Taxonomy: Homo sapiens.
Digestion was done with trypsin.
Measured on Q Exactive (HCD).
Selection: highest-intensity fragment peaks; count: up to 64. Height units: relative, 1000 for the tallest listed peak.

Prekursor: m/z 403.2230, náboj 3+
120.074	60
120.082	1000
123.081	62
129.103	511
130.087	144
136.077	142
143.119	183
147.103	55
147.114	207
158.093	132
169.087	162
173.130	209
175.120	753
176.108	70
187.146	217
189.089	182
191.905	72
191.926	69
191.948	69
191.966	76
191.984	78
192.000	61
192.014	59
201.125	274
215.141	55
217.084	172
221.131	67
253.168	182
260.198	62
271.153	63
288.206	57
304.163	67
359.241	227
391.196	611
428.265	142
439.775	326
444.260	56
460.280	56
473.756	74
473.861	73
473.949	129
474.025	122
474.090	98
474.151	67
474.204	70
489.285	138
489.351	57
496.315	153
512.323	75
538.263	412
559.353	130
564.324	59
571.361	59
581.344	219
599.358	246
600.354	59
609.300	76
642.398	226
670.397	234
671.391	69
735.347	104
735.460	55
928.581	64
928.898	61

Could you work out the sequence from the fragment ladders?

The 3+ precursor ion, m/z 403.2230, has neutral mass 1206.647 Da.

The y series is read from the C-terminus and starts from water plus a proton (19.018):
y1 175.120: +156.102 = R
y2 304.163: +129.043 = E
y3 391.196: +87.033 = S
y4 538.263: +147.067 = F
y5 609.300: +71.037 = A
End of the y ladder to MH+: 598.35 = a gap of unknown composition

b ions, from the N-terminus, starting at a proton (1.007):
b? 512.323: +511.316 = a gap of unknown composition
b? 599.358: +87.035 = S
b? 670.397: +71.039 = A

That gives <gap 511.316>SAFSER; these steps do not settle the rest.

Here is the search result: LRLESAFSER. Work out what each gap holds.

511.316 = LRLE (calculated 511.312)
Whole peptide: calculated 1206.636 Da, measured 1206.647.

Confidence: 99%
Labelled peaks:
| m/z | ion |
|---|---|
| 120.082 | imm. F |
| 158.093 | y1-NH3 |
| 175.120 | y1 |
| 253.168 | b2-NH3 |
| 304.163 | y2 |
| 391.196 | y3 |
| 512.323 | b4 |
| 538.263 | y4 |
| 571.361 | a5 |
| 581.344 | b5-H2O |
| 599.358 | b5 |
| 609.300 | y5 |
| 642.398 | a6 |
| 670.397 | b6 |